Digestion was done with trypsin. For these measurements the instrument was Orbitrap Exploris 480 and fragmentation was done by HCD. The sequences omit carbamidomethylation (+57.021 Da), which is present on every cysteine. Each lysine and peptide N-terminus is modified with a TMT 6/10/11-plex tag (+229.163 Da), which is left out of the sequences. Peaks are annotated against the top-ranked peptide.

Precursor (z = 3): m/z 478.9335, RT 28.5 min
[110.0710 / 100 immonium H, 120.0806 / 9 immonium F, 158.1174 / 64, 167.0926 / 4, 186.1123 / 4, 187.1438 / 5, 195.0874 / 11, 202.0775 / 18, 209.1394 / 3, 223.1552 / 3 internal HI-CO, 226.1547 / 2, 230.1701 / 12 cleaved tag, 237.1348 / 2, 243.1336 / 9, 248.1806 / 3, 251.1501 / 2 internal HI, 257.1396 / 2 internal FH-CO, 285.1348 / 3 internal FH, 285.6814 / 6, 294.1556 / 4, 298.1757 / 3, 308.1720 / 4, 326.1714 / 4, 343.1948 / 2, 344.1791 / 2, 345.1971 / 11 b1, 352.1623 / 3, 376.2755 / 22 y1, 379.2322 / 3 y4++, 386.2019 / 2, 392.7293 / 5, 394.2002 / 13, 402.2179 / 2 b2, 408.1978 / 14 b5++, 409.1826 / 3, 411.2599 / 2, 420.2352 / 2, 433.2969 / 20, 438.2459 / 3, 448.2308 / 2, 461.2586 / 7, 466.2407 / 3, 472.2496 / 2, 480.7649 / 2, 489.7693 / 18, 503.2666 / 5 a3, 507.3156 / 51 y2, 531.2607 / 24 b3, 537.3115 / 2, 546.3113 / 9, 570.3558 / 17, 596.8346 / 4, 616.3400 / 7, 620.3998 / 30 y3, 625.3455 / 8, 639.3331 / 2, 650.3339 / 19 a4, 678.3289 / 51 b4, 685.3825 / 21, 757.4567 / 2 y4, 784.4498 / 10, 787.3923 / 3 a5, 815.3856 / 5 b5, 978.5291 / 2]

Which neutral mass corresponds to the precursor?
1433.779 Da [(m/z − 1.00728) × 3].

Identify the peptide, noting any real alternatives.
{"N[Deamidated]GEFHIMK": "99%"}

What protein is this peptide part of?
F0F1 ATP synthase subunit epsilon (EG352_03985, A0A1Z3W0N1, Chryseobacterium indologenes), residues 26 to 33; it is shared, with other genes numbering 2.